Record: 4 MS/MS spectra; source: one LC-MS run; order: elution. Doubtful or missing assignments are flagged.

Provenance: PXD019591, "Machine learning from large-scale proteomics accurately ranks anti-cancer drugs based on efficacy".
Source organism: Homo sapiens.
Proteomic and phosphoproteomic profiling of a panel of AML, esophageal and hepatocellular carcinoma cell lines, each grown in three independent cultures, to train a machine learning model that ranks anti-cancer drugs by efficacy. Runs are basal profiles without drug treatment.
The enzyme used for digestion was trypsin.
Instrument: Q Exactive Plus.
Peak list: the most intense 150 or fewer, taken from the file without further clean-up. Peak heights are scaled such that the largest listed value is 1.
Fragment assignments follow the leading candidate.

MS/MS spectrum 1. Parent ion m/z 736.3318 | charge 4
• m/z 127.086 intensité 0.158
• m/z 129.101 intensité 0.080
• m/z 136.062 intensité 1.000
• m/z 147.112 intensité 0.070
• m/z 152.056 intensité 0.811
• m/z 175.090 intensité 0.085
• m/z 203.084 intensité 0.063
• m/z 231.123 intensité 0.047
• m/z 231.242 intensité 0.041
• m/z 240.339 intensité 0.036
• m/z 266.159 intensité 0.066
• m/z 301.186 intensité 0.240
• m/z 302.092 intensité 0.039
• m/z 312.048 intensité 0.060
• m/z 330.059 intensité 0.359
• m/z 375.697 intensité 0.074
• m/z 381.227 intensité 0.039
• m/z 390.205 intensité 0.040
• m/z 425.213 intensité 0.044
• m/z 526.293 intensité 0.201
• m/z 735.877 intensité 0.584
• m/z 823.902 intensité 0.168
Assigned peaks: no ion series assigned
Top hit: not identified

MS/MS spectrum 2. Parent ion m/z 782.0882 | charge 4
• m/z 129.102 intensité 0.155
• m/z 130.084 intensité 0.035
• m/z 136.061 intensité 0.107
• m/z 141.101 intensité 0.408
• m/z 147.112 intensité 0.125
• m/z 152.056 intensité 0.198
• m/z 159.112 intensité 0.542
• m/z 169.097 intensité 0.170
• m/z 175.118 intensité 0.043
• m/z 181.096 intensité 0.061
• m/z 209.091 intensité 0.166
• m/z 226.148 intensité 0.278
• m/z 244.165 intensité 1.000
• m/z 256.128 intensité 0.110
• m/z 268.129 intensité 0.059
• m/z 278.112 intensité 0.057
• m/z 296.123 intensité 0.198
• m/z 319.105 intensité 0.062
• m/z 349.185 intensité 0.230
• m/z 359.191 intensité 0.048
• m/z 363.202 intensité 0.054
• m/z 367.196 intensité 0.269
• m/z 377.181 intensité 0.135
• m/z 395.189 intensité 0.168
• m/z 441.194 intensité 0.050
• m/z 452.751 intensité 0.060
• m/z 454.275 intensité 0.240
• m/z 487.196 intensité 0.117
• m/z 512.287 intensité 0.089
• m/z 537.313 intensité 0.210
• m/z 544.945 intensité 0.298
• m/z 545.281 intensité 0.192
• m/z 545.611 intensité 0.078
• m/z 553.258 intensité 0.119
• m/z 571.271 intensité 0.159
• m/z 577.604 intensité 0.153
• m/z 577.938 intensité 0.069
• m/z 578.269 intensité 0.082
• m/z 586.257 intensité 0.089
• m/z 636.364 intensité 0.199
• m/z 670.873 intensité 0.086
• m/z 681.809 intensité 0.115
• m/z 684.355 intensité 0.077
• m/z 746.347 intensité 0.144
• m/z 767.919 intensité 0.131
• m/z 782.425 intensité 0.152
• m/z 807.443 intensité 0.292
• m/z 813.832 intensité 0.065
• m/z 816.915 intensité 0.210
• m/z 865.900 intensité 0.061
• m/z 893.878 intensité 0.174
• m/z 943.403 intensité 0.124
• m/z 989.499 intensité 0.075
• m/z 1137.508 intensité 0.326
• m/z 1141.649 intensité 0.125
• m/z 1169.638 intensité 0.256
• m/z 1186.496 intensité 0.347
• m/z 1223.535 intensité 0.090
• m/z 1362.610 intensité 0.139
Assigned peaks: [(147.11, "y1"), (244.17, "y2"), (359.19, "y3"), (571.27, "y5"), (684.36, "y6"), (989.50, "y9"), (129.10, "y1-H2O"), (130.08, "y1-NH3"), (553.26, "y5-H2O"), (209.09, "b2-H2O"), (296.12, "b3-H3PO4"), (395.19, "b4-H3PO4"), (256.13, "internal PAS"), (319.11, "internal ASC[+57.0215]"), (441.19, "internal LPDD"), (487.20, "internal PASC[+57.0215]A")]
Top hit: EPS[+79.9663]VPASC[+57.0215]AVSATYERSPS[+79.9663]PAHLPDDPK (confidence 15%); else EPS[+79.9663]VPASC[+57.0215]AVSATYERS[+79.9663]PSPAHLPDDPK (confidence 15%); else EPSVPAS[+79.9663]C[+57.0215]AVSATYERSPS[+79.9663]PAHLPDDPK (confidence 10%); else EPSVPAS[+79.9663]C[+57.0215]AVSATYERS[+79.9663]PSPAHLPDDPK (confidence 10%); else anything else (confidence 50%)
Localization is not certain.

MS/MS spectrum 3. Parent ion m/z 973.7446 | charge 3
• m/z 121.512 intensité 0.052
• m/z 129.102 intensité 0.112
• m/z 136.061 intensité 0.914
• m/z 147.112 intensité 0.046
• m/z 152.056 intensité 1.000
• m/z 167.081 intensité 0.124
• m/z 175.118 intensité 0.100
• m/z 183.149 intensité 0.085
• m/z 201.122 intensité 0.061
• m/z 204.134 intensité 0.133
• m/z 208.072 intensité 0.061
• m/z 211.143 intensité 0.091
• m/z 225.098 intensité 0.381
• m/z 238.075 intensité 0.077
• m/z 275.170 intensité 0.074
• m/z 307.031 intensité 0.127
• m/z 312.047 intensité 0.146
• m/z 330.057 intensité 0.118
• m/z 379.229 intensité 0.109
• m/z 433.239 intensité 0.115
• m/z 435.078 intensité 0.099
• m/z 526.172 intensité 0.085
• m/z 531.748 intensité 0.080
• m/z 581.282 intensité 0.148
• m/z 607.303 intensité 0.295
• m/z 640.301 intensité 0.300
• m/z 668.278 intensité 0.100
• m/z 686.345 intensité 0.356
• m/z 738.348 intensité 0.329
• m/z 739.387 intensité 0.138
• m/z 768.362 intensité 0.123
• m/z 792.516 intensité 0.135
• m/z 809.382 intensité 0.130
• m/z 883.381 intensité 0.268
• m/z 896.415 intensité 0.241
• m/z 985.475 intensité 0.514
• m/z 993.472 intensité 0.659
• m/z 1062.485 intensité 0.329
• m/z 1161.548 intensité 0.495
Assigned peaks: [(147.11, "y1"), (204.13, "y2"), (275.17, "y3"), (433.24, "y5"), (607.30, "y7"), (738.35, "y8"), (809.38, "y9"), (896.42, "y10"), (993.47, "y11"), (225.10, "b2"), (640.30, "b7"), (768.36, "b8"), (883.38, "b9"), (129.10, "y1-H2O"), (1062.49, "y12-H3PO4"), (531.75, "y12-H3PO4²⁺"), (1161.55, "y13-H3PO4"), (581.28, "y13-H3PO4²⁺"), (686.35, "y15-H3PO4²⁺"), (183.15, "internal PL-CO"), (211.14, "internal PL")]
Top hit: SHSTGGLQDTGNQS[+79.9663]PLVS[+79.9663]PSAMSSSAAGK (confidence 90%); else SHSTGGLQDT[+79.9663]GNQSPLVS[+79.9663]PSAMSSSAAGK (confidence 10%)
Localization is not certain.
Modifications: phosphorylation on S14 and phosphorylation on S18
Taxon: Homo sapiens

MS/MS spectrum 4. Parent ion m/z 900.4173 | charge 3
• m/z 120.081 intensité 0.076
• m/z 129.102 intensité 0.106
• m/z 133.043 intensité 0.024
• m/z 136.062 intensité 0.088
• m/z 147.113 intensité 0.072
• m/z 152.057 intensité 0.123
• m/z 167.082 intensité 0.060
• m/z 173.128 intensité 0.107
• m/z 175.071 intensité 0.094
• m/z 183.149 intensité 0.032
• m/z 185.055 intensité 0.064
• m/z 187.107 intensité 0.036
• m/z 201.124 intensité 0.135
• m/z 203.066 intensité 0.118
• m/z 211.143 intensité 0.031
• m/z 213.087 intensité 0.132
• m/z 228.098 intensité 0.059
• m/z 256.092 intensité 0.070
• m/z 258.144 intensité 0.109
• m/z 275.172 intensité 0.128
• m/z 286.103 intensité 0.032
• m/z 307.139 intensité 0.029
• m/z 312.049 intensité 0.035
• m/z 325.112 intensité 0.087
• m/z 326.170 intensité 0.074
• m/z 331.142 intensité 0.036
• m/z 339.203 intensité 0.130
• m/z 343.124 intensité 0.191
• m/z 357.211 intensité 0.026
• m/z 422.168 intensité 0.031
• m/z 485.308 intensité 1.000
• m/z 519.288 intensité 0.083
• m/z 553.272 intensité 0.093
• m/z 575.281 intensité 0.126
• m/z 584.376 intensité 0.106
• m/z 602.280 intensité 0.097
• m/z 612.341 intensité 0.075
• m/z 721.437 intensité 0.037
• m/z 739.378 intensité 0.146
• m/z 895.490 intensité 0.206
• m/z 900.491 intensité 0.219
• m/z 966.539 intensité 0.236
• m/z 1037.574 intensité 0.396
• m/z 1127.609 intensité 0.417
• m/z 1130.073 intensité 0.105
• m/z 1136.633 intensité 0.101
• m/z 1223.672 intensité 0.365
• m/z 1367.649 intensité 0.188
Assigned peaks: [(147.11, "y1"), (275.17, "y2"), (485.31, "y4"), (584.38, "y5"), (721.44, "y6"), (895.49, "y8"), (966.54, "y9"), (1037.57, "y10"), (519.29, "y10²⁺"), (1136.63, "y11"), (1223.67, "y12"), (612.34, "y12²⁺"), (1130.07, "y22²⁺"), (203.07, "b2"), (129.10, "y1-H2O"), (258.14, "y2-NH3"), (185.06, "b2-H2O"), (256.09, "b3-H2O"), (343.12, "b4-H3PO4"), (175.07, "a2"), (183.15, "internal PI-CO"), (187.11, "internal VS"), (211.14, "internal PI"), (331.14, "internal C[+57.0215]LG"), (339.20, "internal PIQ"), (357.21, "internal LGVS"), (120.08, "Imm-F"), (133.04, "Imm-C(cam)")]
Top hit: DSAS[+79.9663]PSTSSFC[+57.0215]LGVSVAASSHVPIQK (confidence 85%); else anything else (confidence 15%)
Modifications: phosphorylation on S4 and carbamidomethylation on C11
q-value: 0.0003
Taxon: Homo sapiens